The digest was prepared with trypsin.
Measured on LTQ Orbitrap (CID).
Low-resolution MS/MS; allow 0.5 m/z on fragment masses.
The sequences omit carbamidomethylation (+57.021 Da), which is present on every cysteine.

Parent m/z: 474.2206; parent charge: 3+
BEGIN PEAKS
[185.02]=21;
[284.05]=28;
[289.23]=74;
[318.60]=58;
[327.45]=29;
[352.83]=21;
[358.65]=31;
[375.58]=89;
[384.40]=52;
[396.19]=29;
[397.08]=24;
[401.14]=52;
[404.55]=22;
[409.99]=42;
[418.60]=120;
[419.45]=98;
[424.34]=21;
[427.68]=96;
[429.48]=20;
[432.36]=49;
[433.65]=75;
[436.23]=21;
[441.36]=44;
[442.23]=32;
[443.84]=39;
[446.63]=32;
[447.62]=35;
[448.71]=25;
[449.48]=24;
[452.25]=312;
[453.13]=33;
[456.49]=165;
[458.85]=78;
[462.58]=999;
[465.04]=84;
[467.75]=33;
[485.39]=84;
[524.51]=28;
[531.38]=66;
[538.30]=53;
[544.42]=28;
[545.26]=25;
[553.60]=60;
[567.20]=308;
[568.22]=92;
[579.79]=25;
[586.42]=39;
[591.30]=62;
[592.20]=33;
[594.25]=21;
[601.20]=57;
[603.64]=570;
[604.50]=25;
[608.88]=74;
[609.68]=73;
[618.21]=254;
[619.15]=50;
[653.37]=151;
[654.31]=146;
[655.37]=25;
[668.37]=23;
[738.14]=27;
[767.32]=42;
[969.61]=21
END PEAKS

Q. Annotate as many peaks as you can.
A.
* 289.23 = y2+ +NR
* 452.25 = y3+ +Y
* 567.20 = y4+ +D
* 654.31 = y5+ +S
* 538.30 = b5+
* 653.37 = b6+ +D
* 767.32 = b7+ +N
* 427.68 = b8++ +S
* 485.39 = b9++ +D
* 418.60 = b8-H2O++
* 453.13 = y3+ isotope
* 568.22 = y4+ isotope
* 655.37 = y5+ isotope

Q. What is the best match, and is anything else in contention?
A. TTHVVDNSDYNR (0.99)

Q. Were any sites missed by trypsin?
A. Missed sites: 0.

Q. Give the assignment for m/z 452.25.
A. m/z 452.25 is labelled y3+, which refers to the last 3 residues (YNR), charge 1+.

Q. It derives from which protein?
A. Glutathione transport system permease protein GsiD (gsiD_2, A0A1F2PIM9, Acetobacterium wieringae), residues 721 to 732; number of other genes with the same peptide: 2.